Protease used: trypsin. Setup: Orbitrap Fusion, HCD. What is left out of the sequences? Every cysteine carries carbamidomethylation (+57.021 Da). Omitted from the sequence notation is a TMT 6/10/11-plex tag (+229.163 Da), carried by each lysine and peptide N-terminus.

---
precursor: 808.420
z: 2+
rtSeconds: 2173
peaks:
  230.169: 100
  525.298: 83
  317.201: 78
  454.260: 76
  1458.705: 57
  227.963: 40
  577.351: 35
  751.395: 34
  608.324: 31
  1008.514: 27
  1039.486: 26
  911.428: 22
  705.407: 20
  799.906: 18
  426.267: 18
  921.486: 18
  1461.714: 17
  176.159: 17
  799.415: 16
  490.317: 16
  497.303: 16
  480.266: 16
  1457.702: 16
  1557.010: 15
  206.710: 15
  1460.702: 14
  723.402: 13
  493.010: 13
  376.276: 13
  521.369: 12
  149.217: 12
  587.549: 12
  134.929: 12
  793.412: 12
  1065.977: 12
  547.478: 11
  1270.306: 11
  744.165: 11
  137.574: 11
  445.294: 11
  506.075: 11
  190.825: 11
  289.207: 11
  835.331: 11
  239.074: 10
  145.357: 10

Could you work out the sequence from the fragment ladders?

A neutral mass of 1614.825 Da follows from the precursor at m/z 808.420 with charge 2+.

Reading from the C-terminal end, the y series starts at water plus a proton (19.018):
y1 376.276: +357.258 = K(+229.16)
y(n) 490.317: +114.041 = a mass that would fit N, or G + G
y(n) 577.351: +87.034 = S
y(n) 705.407: +128.056 = Q
y(n) 921.486: +216.079 = a gap that may be D + T, or E + S (this step gives no order)
y(n) 1008.514: +87.028 = S
Remainder from the last y ion to MH+: 607.32 = unidentified residues

b ladder from the N-terminus, baseline proton = 1.007:
b1 317.201: +316.194 = S with the terminal +229.16
b2 480.266: +163.065 = Y
b3 608.324: +128.058 = Q
b(n) 911.428: +303.104 = unidentified residues
b(n) 1039.486: +128.058 = Q

The steps fix SYQS[gap 216.079]QS[gap 114.041]K, where a mass stands for residues that they leave open.

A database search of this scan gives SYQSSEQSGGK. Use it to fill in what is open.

SE accounts for the 216.079 gap (calc. 216.075).
GG accounts for the 114.041 gap (calc. 114.043).
The peptide's calculated mass is 1614.826 Da.

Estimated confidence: almost certain
Annotated peaks:
230.169,cleaved tag
289.207,a1
317.201,b1
376.276,y1
480.266,b2
490.317,y3
577.351,y4
608.324,b3
705.407,y5
799.415,p-H2O++
799.906,p-NH3++
911.428,b6
921.486,y7
1008.514,y8
1039.486,b7